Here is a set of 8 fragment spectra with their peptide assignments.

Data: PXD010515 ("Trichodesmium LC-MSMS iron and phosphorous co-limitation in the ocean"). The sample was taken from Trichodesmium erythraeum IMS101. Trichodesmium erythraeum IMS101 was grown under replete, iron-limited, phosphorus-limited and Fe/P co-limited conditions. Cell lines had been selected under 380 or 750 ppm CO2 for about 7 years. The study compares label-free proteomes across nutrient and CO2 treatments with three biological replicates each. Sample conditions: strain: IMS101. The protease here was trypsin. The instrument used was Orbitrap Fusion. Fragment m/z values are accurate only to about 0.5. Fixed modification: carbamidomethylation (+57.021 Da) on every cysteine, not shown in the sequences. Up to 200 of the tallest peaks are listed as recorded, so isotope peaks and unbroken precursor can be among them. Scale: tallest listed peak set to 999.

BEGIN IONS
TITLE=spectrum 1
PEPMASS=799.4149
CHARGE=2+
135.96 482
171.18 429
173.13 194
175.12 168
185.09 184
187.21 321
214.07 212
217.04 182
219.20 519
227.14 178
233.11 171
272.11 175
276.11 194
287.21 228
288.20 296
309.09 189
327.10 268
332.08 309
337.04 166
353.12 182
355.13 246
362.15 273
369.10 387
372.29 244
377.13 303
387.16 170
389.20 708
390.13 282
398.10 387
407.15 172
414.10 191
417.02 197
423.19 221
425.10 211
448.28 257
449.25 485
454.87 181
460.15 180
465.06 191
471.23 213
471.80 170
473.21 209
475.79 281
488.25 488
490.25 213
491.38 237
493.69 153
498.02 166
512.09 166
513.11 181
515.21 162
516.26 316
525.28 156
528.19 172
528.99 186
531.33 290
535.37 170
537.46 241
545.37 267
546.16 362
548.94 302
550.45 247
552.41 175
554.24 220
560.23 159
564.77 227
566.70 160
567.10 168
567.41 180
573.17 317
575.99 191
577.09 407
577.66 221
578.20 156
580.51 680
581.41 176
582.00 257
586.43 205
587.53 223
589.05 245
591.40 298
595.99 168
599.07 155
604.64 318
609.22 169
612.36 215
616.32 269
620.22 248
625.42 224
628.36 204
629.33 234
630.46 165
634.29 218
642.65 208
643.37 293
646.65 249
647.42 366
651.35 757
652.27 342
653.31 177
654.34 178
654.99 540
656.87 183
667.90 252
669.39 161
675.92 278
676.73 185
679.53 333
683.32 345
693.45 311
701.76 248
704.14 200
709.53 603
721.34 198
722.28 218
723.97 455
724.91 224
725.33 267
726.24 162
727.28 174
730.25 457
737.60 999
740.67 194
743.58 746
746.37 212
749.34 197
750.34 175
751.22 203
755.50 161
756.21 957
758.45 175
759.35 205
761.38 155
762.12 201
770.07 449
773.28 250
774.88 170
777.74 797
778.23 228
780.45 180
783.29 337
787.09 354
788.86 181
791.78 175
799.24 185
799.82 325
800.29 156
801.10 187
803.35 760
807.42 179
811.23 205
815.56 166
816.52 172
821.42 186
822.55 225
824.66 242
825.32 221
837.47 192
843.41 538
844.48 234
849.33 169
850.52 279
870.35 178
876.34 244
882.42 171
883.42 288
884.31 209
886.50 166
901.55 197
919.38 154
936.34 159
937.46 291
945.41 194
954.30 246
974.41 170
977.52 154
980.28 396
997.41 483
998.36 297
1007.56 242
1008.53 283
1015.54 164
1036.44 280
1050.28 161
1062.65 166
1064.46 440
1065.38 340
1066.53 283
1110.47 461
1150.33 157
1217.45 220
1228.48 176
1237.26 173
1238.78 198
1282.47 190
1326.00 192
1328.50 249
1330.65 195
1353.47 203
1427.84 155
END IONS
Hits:
- VAVTYGADAVYVGGQK [99%]
Calculated mass: 1596.8148 Da
Mass error: +0.3 ppm
Matched intensity: 13%
Backbone bonds with an ion: 10 of 15
From protein: Peptidase U32 (Tery_4499, Q10W89)
Assignments:
135.96,Y immonium
171.18,b2
332.08,y3
353.12,b4-H2O
389.20,y4
488.25,y5
516.26,b5-H2O
591.40,b6
634.29,a7 or y6-NH3
651.35,y6
652.27,y6 isotope
759.35,b8-H2O
821.42,y8
936.34,y9
1007.56,y10
1064.46,y11
1065.38,y11 isotope
1110.47,b11
1328.50,y13
1427.84,y14

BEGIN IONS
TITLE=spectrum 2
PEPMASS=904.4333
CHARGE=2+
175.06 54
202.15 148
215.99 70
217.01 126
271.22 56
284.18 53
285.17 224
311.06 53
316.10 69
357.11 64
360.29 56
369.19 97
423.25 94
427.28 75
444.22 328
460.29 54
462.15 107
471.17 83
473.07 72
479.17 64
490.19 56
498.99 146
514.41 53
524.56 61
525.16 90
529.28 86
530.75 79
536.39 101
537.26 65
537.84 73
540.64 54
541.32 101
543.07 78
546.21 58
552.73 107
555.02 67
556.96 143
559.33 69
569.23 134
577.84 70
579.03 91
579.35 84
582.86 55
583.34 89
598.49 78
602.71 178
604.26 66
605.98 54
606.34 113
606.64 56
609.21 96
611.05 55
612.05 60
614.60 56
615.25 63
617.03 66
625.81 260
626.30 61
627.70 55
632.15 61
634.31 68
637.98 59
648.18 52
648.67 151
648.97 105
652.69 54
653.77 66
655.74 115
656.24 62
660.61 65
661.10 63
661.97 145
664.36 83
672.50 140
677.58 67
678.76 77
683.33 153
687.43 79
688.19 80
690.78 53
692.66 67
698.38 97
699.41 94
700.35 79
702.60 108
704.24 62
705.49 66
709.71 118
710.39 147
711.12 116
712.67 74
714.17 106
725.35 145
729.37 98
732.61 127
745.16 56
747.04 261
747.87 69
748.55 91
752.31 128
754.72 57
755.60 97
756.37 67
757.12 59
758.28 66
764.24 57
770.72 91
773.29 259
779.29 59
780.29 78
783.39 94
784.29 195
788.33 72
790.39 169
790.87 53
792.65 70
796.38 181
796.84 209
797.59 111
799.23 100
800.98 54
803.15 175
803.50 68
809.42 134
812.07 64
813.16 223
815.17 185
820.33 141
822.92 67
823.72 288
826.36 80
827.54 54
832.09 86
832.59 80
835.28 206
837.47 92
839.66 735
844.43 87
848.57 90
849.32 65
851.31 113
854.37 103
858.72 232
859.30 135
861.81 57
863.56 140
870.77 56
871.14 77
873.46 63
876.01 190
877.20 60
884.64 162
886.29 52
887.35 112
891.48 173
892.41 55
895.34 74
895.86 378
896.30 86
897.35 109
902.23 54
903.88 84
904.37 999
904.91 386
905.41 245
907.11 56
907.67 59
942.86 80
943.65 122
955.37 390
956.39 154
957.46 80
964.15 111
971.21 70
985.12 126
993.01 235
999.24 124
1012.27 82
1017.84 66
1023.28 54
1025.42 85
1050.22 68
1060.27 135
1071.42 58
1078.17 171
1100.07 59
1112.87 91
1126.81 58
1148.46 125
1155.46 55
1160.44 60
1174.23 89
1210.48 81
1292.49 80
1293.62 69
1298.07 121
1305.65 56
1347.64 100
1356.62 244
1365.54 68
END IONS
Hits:
- SEVQNNYEVEGDLRR [90%]
Calculated mass: 1806.8497 Da
Mass error: +1.3 ppm
Matched intensity: 7%
Backbone bonds with an ion: 8 of 14
From protein: Small ribosomal subunit protein uS13 (rpsM, Q110C9)
Assignments:
175.06,y1
217.01,b2
316.10,b3
444.22,y3 or b4
559.33,y4
625.81,y10²⁺
745.16,y6
747.04,y12²⁺
835.28,b7
844.43,y7
895.34,precursor-H2O²⁺

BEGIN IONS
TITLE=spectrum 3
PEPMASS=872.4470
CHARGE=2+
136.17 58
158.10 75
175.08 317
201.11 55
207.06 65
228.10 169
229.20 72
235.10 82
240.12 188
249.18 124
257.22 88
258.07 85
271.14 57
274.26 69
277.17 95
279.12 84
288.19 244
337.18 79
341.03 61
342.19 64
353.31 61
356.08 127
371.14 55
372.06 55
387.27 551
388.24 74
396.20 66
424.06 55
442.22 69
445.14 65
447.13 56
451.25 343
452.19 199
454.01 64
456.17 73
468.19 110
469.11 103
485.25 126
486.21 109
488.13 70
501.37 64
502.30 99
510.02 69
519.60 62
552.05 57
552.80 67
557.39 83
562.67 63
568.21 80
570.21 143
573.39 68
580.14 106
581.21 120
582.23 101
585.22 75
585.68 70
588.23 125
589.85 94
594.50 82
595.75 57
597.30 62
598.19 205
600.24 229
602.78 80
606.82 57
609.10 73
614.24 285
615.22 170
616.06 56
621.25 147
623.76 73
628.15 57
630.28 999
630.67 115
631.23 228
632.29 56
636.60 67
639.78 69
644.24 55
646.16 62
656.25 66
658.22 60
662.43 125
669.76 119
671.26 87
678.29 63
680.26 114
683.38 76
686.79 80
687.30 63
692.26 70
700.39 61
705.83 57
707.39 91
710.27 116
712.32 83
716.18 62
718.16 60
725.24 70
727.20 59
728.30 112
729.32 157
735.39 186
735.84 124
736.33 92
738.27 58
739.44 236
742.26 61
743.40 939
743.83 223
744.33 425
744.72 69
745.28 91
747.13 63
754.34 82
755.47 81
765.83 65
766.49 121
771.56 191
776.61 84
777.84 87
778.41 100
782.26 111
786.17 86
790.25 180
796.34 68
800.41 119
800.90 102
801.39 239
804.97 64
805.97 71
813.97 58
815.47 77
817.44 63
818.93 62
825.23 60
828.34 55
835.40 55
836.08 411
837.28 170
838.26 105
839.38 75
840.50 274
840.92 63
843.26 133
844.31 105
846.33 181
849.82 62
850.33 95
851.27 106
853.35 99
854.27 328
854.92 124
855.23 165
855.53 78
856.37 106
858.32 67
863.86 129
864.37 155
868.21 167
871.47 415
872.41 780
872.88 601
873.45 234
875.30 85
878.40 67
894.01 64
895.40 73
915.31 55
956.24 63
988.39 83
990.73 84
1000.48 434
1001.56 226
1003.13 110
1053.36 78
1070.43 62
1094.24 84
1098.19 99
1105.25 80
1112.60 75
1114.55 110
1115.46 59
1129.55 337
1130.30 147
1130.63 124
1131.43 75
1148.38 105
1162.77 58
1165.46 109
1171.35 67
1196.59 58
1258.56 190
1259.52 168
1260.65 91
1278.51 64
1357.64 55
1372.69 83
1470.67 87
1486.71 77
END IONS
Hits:
- GSLNNEEEKIGADIVR [99%]
Calculated mass: 1742.8799 Da
Mass error: -0.3 ppm
Matched intensity: 23%
Backbone bonds with an ion: 13 of 15
From protein: Chaperonin GroEL 1 (groEL1, Q119S1)
Assignments:
158.10,y1-NH3
175.08,y1
240.12,b3-H2O
274.26,y2
372.06,b4
387.27,y3
388.24,y3 isotope
468.19,b5-H2O
485.25,y4-NH3
502.30,y4
573.39,y5
597.30,b6-H2O
598.19,b6-NH3
630.28,y6
727.20,b7-NH3
743.40,y7
800.41,y14²⁺
1000.48,y9
1112.60,y10-NH3
1114.55,b10
1115.46,b10 isotope
1129.55,y10
1258.56,y11
1259.52,y11 isotope
1357.64,b13
1372.69,y12
1470.67,b14
1486.71,y13

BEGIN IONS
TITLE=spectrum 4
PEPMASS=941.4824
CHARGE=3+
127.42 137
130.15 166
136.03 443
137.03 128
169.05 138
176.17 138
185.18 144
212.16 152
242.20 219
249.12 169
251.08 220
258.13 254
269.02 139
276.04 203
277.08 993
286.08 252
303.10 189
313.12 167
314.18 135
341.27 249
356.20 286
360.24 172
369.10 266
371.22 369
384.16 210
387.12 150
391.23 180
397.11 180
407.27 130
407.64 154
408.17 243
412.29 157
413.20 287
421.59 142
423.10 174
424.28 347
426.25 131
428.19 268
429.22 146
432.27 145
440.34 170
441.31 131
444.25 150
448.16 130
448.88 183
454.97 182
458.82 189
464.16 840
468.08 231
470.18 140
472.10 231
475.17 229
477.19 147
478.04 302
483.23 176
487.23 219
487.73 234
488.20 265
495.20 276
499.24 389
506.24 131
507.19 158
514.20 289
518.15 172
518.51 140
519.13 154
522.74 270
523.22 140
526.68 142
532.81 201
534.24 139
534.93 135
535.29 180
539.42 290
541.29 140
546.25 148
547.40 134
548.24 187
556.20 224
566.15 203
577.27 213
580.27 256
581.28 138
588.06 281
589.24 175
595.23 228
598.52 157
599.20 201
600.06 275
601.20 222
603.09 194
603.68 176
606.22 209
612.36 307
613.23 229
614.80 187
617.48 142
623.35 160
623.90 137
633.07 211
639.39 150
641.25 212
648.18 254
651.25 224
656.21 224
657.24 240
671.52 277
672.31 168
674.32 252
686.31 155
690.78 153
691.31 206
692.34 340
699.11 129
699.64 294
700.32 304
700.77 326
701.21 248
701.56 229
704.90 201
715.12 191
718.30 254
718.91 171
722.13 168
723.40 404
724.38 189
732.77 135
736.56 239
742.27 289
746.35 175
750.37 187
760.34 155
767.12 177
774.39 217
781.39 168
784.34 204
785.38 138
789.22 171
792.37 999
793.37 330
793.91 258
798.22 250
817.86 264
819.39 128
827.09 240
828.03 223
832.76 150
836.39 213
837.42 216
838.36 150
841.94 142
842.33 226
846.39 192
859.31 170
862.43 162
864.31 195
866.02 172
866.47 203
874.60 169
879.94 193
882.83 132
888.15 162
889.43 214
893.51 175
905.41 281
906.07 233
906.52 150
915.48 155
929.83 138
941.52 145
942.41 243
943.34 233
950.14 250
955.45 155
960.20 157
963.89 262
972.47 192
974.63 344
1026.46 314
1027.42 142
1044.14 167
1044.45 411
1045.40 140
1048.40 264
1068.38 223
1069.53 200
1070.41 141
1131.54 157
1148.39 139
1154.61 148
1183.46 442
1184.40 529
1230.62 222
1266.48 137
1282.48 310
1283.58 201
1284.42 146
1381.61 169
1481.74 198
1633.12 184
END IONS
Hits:
- FEAGTPAIGEAIALGAAVDYLTNIGMEK [99%]
Calculated mass: 2821.4208 Da
Mass error: +1.6 ppm
Matched intensity: 20%
Backbone bonds with an ion: 14 of 27
From protein: cysteine desulfurase (Tery_4358, Q10WM4)
Assignments:
136.03,Y immonium
249.12,a2
258.13,y2-H2O
276.04,y2
277.08,b2
387.12,b4-H2O
464.16,y4
488.20,b5-H2O
506.24,b5
577.27,y5
671.52,b14²⁺
674.32,b7
691.31,y6
700.32,b15²⁺
792.37,y7
793.37,y7 isotope
905.41,y8
955.45,b10-H2O
1026.46,b11-H2O
1027.42,b11-H2O isotope
1044.45,b11
1045.40,b11 isotope
1183.46,y10
1282.48,y11
1283.58,y11 isotope
1481.74,y14

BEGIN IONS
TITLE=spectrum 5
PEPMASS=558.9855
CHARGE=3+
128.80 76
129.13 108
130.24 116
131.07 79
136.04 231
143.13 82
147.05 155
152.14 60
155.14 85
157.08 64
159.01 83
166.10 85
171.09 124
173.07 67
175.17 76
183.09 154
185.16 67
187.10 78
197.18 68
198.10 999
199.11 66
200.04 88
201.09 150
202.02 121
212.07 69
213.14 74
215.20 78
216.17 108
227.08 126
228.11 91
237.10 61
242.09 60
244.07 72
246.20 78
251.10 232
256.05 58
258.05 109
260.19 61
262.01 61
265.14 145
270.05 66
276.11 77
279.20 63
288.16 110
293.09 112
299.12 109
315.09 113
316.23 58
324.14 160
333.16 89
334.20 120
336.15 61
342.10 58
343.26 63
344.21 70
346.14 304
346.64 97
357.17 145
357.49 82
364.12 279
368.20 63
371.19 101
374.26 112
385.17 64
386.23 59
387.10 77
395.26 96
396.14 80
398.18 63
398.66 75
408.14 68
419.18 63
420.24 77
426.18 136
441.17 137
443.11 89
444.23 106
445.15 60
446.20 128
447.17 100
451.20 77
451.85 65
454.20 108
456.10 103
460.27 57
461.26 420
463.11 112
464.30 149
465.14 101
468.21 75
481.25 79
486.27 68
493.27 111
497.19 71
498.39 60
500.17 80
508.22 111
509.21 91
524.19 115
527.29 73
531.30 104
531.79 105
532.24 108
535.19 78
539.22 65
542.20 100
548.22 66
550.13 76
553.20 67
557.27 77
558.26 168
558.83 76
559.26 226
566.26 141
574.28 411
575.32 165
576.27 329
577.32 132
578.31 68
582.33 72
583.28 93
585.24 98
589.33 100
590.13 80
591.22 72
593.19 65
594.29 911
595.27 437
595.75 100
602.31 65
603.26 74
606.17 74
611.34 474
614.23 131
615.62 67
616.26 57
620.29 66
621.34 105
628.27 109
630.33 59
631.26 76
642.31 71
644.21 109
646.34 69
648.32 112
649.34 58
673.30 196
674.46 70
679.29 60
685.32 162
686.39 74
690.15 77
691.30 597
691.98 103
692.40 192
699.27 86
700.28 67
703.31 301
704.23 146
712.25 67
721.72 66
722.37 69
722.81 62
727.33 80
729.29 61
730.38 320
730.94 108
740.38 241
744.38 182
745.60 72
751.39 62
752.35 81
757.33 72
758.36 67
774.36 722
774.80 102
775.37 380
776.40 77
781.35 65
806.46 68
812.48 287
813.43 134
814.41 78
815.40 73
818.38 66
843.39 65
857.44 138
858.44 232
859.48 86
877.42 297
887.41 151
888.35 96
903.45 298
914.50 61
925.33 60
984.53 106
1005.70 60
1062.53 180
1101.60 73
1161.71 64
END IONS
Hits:
- IHLTEPPIAEISNLK [99%]
Calculated mass: 1673.9352 Da
Mass error: -0.3 ppm
Matched intensity: 28%
Backbone bonds with an ion: 12 of 14
From protein: Extracellular solute-binding protein, family 5 (Tery_1920, Q113Z9)
Assignments:
147.05,y1
251.10,b2
260.19,y2
336.15,a3
346.14,b6²⁺ or b3-H2O
357.17,y3-NH3
364.12,b3
374.26,y3
444.23,y8²⁺ or y4-NH3
461.26,y4
574.28,y5
575.32,y5 isotope
576.27,b5-H2O
577.32,b5-H2O isotope
594.29,b5
595.27,b5 isotope
673.30,b6-H2O
674.46,b6-H2O isotope
685.32,y6-H2O
691.30,b6
703.31,y6
704.23,y6 isotope
774.36,y7
887.41,y8
888.35,y8 isotope
984.53,y9
1101.60,b10

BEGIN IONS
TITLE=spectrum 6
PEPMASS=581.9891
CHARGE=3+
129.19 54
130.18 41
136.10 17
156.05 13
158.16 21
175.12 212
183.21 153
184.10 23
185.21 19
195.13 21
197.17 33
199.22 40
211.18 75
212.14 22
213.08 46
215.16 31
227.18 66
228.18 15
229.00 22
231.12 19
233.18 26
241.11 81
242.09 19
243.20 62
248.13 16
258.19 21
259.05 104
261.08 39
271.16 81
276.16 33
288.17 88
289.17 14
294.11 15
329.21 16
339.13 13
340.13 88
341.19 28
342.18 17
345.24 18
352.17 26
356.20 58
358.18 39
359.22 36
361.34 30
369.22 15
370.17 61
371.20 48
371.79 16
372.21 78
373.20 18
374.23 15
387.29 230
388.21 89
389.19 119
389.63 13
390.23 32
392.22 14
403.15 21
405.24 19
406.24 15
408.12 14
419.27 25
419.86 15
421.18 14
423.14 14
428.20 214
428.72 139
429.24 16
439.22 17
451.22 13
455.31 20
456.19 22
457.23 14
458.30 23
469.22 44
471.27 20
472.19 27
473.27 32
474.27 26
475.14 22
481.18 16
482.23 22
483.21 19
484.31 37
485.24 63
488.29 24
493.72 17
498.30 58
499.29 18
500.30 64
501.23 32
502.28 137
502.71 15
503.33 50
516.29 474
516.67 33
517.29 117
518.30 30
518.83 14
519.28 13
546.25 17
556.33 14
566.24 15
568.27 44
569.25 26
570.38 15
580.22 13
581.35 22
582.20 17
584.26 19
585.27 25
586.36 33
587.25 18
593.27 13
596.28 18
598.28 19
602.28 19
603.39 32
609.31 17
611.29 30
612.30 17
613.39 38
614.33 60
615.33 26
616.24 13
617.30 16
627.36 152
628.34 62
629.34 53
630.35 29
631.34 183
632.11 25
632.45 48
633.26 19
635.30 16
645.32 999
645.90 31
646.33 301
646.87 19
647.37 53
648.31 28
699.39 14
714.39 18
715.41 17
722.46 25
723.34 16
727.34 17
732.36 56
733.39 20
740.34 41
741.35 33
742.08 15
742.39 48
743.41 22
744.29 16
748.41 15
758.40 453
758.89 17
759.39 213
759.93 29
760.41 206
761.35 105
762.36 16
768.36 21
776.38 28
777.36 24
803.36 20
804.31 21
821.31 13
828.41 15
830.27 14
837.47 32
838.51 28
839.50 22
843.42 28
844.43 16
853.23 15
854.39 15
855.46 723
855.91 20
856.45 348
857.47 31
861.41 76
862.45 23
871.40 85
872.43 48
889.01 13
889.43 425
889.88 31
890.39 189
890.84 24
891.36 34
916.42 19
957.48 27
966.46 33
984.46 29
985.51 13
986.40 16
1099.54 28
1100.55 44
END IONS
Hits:
- KFLLEEEPLEEVLR [99%]
Calculated mass: 1742.9455 Da
Mass error: +0.0 ppm
Matched intensity: 43%
Backbone bonds with an ion: 12 of 13
From protein: DUF2488 family protein (Tery_4176, Q10X42)
Assignments:
175.12,y1
259.05,b2-NH3 or y4²⁺
271.16,y2-NH3
276.16,b2
288.17,y2
387.29,y3
389.19,b3
428.20,y7²⁺
498.30,y4-H2O
499.29,y4-H2O isotope
502.28,b4
516.29,y4
627.36,y5-H2O
631.34,b5
645.32,y5
742.39,b6-H2O
758.40,y6
855.46,y7
871.40,b7-H2O
889.43,b7
984.46,y8
985.51,y8 isotope
1099.54,b9

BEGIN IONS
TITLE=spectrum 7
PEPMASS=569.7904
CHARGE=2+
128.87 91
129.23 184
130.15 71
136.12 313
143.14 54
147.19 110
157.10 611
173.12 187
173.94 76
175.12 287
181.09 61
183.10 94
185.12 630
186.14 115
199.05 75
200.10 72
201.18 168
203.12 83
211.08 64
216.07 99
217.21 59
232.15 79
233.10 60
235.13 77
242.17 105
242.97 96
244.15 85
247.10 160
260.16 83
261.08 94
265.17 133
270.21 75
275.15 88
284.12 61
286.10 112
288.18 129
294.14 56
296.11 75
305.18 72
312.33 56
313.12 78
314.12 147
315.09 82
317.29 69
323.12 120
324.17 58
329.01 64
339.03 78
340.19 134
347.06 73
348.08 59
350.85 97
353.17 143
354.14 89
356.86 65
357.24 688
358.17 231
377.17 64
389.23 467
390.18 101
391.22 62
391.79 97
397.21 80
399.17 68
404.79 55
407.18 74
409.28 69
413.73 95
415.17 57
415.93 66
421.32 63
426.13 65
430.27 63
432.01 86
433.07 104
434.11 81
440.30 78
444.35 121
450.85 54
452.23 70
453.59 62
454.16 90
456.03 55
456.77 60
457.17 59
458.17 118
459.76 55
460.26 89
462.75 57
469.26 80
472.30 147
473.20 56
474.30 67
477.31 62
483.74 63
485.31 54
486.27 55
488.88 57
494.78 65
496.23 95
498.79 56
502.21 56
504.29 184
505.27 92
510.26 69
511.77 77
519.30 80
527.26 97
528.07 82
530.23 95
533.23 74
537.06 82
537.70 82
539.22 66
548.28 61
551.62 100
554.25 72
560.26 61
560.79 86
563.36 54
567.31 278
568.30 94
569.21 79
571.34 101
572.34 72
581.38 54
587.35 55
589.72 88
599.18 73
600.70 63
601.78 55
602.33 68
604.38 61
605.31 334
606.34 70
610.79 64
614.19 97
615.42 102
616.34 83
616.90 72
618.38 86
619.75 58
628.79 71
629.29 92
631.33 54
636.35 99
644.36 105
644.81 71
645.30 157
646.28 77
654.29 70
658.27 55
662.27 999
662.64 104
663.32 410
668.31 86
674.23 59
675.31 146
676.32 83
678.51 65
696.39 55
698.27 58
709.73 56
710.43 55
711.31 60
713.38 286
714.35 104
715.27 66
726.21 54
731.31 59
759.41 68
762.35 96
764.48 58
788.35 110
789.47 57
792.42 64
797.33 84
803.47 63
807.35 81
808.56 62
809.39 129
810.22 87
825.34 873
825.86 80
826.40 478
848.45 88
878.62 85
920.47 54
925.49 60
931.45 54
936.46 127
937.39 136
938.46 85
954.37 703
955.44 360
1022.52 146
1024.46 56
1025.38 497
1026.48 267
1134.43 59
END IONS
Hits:
- LAEYGTDTLR [99%]
Calculated mass: 1137.5666 Da
Mass error: -0.3 ppm
Matched intensity: 34%
Backbone bonds with an ion: 9 of 9
From protein: Extracellular solute-binding protein, family 5 (Tery_3355, Q10Z67)
Assignments:
136.12,Y immonium
157.10,a2
175.12,y1
185.12,b2
270.21,y2-H2O
286.10,a3
288.18,y2
296.11,b3-H2O
314.12,b3
389.23,y3
390.18,y3 isotope
486.27,y4-H2O
504.29,y4
560.79,precursor-H2O²⁺
605.31,y5
606.34,y5 isotope
645.30,y6-NH3
646.28,y6-NH3 isotope
662.27,y6
807.35,y7-H2O
825.34,y7
936.46,y8-H2O or a9
937.39,y8-NH3
938.46,y8-NH3 isotope
954.37,y8
955.44,y8 isotope
1025.38,y9
1026.48,y9 isotope

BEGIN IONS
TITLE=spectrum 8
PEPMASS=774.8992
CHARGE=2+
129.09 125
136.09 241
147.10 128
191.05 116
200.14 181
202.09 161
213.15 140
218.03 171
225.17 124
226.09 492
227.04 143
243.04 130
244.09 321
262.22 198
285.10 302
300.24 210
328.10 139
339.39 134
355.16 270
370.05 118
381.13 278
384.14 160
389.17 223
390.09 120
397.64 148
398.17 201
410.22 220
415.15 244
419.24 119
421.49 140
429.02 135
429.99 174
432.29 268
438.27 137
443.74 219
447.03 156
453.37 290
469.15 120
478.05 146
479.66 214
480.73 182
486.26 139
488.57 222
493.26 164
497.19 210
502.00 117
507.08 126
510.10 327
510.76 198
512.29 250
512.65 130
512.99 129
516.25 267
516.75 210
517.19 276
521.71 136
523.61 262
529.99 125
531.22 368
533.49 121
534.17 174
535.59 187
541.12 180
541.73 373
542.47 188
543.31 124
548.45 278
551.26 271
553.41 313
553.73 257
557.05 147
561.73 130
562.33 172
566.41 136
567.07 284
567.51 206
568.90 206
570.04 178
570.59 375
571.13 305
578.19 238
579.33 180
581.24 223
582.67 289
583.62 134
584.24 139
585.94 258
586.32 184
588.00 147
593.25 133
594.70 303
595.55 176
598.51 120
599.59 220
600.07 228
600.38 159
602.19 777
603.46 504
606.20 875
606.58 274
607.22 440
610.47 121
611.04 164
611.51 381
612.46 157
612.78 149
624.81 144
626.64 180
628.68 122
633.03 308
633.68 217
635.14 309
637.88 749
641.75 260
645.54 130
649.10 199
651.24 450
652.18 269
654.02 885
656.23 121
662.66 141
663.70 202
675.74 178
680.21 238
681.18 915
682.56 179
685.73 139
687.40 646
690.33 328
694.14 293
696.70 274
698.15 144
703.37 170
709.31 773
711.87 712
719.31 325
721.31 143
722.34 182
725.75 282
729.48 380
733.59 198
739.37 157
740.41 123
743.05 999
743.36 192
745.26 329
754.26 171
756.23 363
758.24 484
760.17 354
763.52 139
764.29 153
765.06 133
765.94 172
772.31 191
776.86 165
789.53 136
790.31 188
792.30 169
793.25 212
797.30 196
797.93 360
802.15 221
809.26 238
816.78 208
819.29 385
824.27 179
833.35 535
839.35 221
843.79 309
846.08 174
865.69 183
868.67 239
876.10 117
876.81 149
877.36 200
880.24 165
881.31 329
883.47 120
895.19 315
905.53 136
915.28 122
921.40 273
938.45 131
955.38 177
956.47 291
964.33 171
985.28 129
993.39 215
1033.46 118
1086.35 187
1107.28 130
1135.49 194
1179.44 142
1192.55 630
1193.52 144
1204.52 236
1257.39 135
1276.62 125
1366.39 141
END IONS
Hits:
- DKIGTIEADPQYAK [90%]
Calculated mass: 1547.7831 Da
Mass error: +0.5 ppm
Matched intensity: 10%
Backbone bonds with an ion: 10 of 13
From protein: Carboxyl-terminal-processing protease (Tery_4518, Q10W72)
Assignments:
136.09,Y immonium
147.10,y1
218.03,y2
226.09,b2-H2O
244.09,b2
381.13,y3
497.19,b5-H2O
606.20,y5
721.31,y6
739.37,b7-H2O
765.94,precursor-H2O²⁺
792.30,y7
921.40,y8
1135.49,y10
1192.55,y11
1193.52,y11 isotope